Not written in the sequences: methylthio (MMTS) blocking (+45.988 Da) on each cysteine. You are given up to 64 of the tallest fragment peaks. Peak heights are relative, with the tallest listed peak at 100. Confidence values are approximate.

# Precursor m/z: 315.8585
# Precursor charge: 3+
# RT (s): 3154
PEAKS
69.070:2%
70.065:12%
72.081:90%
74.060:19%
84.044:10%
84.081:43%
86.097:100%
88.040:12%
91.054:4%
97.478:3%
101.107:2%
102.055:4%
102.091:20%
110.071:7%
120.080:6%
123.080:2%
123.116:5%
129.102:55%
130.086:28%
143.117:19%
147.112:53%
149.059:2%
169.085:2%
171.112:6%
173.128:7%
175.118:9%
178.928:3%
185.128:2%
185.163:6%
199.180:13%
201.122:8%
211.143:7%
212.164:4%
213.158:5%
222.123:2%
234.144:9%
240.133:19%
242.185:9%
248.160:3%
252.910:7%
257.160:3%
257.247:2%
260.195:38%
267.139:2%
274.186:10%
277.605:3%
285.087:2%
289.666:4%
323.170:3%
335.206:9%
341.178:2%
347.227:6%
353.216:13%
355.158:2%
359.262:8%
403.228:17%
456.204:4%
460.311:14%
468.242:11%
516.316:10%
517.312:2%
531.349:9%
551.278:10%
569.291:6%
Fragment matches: 147.112 = y1 +K; 74.060 = y1++; 234.144 = y2 +S; 347.227 = y3 +I; 460.311 = y4 +L; 242.185 = b2 +KI; 129.102 = y1-H2O; 130.086 = y1-NH3; 468.242 = b4-H2O; 101.107 = a1; 84.044 = imm E-H2O; 84.081 = imm K-NH3; 86.097 = imm L/I; 88.040 = imm D; 102.055 = imm E
Candidate: KIDELISK
How sure: 85%
Other contenders: EKIDTVLK (10%)
Mods: none; Chemical formula: C42H76N10O14; Monoisotopic mass: 944.5542 Da; Precursor error: -0.6 ppm; Intensity explained: 46%; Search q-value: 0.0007; From protein: DNA mismatch repair protein MSH1, mitochondrial (MSH1, P25846); Position in protein: 627-634; Stretches of unproven order: K1-I2, D3-E4

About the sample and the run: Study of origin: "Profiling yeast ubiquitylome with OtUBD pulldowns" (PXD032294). Material from Saccharomyces cerevisiae was analysed. Conditions of this sample: material: whole cell lysate, affinity pulldown eluate; medium: YPD; time: mid-exponential phase. Proteins were proteolysed with trypsin. Acquired on Q Exactive.